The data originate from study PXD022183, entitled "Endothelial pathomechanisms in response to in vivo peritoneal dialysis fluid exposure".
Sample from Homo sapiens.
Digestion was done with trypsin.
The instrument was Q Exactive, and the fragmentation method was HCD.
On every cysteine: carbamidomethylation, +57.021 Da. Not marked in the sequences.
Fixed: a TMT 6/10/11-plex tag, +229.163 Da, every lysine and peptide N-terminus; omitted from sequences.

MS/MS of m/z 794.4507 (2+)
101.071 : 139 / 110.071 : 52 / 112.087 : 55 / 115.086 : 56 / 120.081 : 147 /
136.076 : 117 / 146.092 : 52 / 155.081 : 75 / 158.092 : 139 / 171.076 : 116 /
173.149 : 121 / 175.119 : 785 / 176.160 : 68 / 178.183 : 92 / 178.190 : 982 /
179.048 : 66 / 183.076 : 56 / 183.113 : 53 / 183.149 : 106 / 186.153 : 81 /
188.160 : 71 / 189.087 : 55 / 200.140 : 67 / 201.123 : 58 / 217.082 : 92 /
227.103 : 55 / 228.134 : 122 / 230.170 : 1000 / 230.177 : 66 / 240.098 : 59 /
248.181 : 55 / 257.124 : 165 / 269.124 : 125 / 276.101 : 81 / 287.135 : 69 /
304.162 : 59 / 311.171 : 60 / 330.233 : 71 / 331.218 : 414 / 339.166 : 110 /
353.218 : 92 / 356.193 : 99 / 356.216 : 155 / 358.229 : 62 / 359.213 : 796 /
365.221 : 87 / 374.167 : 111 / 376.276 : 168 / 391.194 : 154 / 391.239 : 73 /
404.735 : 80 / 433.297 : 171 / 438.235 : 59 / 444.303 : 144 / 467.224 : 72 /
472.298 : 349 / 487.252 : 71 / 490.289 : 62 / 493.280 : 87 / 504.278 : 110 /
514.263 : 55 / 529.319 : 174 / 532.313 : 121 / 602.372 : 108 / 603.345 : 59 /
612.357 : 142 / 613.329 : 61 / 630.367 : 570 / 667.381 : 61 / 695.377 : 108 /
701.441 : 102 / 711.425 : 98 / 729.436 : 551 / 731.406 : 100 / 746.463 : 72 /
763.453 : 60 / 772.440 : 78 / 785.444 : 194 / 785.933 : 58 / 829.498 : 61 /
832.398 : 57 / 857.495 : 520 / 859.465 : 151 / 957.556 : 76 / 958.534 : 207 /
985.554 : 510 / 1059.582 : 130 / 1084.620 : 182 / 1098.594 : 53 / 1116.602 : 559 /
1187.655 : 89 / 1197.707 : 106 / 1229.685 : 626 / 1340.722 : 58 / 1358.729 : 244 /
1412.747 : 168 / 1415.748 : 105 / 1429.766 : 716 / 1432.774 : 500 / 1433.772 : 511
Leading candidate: Q(+0.98)LGTVQQVISER [99%]
Mods: deamidation on Q1
Explained intensity: 59%
Bond coverage: 11 of 11
Protein's organism: Homo sapiens
Peaks accounted for:
175.119,y1
304.162,y2
391.194,y3
504.278,y4
603.345,y5
731.406,y6
859.465,y7
958.534,y8
1059.582,y9
1116.602,y10
1229.685,y11
359.213,b1
472.298,b2
529.319,b3
630.367,b4
729.436,b5
857.495,b6
985.554,b7
1084.620,b8
1197.707,b9
158.092,y1-NH3
287.135,y2-NH3
374.167,y3-NH3
487.252,y4-NH3
1098.594,y10-H2O
612.357,b4-H2O
711.425,b5-H2O
331.218,a1
444.303,a2
602.372,a4
701.441,a5
829.498,a6
957.556,a7
785.444,prec-H2O 2+
785.933,prec-NH3 2+
183.113,int(TV-H2O)
189.087,int(SE-CO)
200.140,int(VQ-CO)
201.123,int(TV)
217.082,int(SE)
228.134,int(VQ)
257.124,int(QQ)
356.193,int(VQQ)
101.071,Q immonium
112.087,R-NH3 immonium
230.170,whole tag